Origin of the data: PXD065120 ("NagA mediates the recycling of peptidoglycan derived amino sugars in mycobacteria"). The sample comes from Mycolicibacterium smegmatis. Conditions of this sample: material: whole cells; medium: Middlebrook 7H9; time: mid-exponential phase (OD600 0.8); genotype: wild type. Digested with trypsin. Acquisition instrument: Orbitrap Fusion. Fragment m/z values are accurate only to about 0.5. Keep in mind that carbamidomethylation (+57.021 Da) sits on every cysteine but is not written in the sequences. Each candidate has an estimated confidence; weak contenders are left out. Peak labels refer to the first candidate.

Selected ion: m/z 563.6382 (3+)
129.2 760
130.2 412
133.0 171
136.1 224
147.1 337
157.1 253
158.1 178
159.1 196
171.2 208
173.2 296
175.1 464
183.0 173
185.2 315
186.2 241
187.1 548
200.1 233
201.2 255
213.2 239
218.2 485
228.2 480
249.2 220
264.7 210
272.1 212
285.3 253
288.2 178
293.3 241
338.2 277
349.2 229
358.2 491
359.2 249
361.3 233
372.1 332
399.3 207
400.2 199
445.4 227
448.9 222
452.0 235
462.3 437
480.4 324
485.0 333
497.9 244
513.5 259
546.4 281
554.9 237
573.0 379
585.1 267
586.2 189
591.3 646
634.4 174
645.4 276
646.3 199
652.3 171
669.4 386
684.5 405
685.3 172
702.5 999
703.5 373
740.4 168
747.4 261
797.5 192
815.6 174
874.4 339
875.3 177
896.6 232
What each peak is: y1 (147.1), y2 (218.2), y4 (445.4), y6 (645.4), y7 (702.5), y8 (815.6), b2 (157.1), b3 (285.3), b8 (874.4), a2 or y1-H2O (129.2), y7 M+1 (703.5), b8 M+1 (875.3)
Top candidate: VGKDISCNLGSLNIAK
Assignment confidence: 0.99
Error: +0.0 ppm | Matched intensity: 25% | Precursor neutral mass: 1687.893 Da | Residues the ladder does not order: V1-G2, D4-N8, S11-L12, N13-I14